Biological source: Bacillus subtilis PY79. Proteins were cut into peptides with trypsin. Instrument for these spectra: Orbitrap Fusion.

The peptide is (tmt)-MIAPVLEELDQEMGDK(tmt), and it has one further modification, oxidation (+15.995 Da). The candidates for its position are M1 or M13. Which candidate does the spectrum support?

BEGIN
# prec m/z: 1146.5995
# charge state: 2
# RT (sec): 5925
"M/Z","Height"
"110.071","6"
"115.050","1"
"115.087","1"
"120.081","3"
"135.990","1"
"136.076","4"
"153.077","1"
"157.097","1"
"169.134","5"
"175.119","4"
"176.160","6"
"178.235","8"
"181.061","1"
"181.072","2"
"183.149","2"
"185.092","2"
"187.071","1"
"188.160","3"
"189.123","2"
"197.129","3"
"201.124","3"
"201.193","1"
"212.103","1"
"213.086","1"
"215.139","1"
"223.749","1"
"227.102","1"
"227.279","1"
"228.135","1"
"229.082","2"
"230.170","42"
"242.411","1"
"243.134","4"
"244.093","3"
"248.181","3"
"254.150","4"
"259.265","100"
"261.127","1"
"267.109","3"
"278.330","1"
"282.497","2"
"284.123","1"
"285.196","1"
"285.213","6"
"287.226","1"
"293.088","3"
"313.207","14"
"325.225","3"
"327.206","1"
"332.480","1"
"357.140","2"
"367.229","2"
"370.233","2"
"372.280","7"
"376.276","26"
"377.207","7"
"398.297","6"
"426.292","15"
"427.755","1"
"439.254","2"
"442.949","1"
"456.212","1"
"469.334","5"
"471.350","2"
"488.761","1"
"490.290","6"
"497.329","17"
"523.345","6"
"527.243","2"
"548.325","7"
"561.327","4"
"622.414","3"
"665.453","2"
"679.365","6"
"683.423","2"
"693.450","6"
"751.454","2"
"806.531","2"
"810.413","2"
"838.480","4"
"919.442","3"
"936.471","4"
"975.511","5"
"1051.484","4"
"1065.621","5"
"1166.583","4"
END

The site that agrees with b1 at 377.207, b2 at 490.290 and y4 at 679.365 is M1 and not M13. The peptide is (tmt)-M(ox)IAPVLEELDQEMGDK(tmt); the site is M1.

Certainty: 0.99
Fragment assignments:
- whole tag, 230.170
- y1, 376.276
- b1, 377.207
- b2-CH4SO, 426.292
- b2, 490.290
- b3-CH4SO, 497.329
- y3, 548.325
- b3, 561.327
- y4, 679.365
- b5-CH4SO, 693.450
- b6-CH4SO, 806.531
- y6-NH3, 919.442
- y6, 936.471
- y7, 1051.484